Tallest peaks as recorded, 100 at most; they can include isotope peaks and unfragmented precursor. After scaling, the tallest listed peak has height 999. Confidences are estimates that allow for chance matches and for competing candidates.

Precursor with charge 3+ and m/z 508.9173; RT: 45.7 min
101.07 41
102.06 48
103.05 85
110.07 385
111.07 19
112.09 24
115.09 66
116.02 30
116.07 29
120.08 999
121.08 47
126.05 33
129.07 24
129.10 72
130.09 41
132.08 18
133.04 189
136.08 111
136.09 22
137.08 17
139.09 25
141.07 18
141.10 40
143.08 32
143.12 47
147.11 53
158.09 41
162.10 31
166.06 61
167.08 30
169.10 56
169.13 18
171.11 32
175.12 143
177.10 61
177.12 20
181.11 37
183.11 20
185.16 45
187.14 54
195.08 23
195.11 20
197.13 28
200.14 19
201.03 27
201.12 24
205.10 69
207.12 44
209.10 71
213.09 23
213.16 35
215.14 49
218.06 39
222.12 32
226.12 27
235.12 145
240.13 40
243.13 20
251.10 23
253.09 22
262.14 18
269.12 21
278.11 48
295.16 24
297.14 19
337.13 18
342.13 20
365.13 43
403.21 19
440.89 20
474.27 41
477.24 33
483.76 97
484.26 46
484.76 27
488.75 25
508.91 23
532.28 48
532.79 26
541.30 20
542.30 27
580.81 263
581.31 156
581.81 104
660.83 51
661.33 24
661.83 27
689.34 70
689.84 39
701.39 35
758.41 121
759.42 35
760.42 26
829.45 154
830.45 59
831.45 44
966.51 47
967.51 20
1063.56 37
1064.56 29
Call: FGC[Carbamidomethyl]PPHAGGGIGLER, 99%
Chemical formula: C66H101N21O19S
Theoretical neutral mass: 1523.7303 Da
Error: -0.2 ppm
Share of listed intensity explained: 73%
Bonds covered: 10 of 14
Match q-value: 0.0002
Protein: Aspartate--tRNA ligase, cytoplasmic (bma-dars-1, A0A0H5SBN9)
Protein positions: 495-509
Species: Brugia malayi
Order not fixed by the main ion series: G9-I11, G12-E14
Fragment annotation: y1+ 175.12, y4+ 474.27, y7+ 701.39, y8+ 758.41, y9+ 829.45, y10+ 966.51, y10++ 483.76, y11+ 1063.56, y11++ 532.28, y12++ 580.81, y13++ 660.83, y13+++ 440.89, y14++ 689.34, b2+ 205.10, b3+ 365.13, y1-NH3+ 158.09, a2+ 177.10, a3+ 337.13, prec+++ 508.91, int AG-CO 101.07, int AG 129.07, int GI-CO 143.12, int GI 171.11, int HA-CO 181.11, int PP 195.11, int PH-CO 207.12, int HA 209.10, int LE-CO 215.14, int GC[Carbamidomethyl] 218.06, int PH 235.12, int LE 243.13, int PPHA 403.21, E immonium 102.06, H immonium 110.07, R-NH3 immonium 112.09, F immonium 120.08, C(cam) immonium 133.04, H immonium isotope 111.07, F immonium isotope 121.08, y10++ isotope 484.26, y10++ 2nd isotope 484.76, y11++ isotope 532.79, y12++ isotope 581.31, y12++ 2nd isotope 581.81, y13++ isotope 661.33, y13++ 2nd isotope 661.83, y14++ isotope 689.84, y8+ isotope 759.42, y8+ 2nd isotope 760.42, y9+ isotope 830.45, y9+ 2nd isotope 831.45, y10+ isotope 967.51, y11+ isotope 1064.56

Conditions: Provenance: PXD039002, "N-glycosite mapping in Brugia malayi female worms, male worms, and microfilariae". Derived from Brugia malayi. Experimental condition: material: microfilariae; time: microfilariae; treatment: PNGase F deglycosylation in 18O water; extract: total tryptic peptides (no enrichment). The proteins were cleaved with trypsin. Note that the data were acquired on Q Exactive with HCD fragmentation.